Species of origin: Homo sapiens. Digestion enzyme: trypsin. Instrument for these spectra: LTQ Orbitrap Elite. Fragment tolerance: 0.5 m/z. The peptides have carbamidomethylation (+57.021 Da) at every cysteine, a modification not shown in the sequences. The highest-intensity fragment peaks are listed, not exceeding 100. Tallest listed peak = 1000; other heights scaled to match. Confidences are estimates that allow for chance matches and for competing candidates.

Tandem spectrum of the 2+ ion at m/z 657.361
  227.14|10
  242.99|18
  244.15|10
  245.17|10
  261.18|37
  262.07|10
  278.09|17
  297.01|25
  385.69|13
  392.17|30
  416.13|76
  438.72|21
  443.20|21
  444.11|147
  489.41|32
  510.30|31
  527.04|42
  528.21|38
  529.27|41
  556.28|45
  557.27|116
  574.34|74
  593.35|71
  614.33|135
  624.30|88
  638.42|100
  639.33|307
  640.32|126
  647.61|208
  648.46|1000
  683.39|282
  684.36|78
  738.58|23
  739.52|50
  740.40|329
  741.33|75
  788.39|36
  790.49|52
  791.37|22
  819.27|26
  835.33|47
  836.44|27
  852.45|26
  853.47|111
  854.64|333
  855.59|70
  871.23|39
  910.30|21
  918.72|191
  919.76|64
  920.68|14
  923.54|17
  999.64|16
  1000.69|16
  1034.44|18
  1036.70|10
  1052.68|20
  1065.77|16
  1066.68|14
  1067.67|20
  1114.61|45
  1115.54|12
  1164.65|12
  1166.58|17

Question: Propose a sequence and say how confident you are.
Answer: QAGGFLGPPPPSGK[Label:2H(4)]
Conf.: 0.99

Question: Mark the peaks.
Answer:
392.17 y4
489.41 y5
683.39 y7
740.40 y8
853.47 y9
529.27 y11^2
1114.61 y12
593.35 y13^2
574.34 b6
297.01 b4-NH3
443.20 b5-H2O
444.11 b5-NH3
556.28 b6-H2O
557.27 b6-NH3
614.33 b7-NH3
648.46 precursor-H2O^2
684.36 y7 M+1
741.33 y8 M+1
1115.54 y12 M+1

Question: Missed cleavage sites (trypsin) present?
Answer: None present.

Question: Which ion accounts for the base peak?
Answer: m/z 648.46 is due to precursor-H2O^2, that is, the whole peptide after loss of water.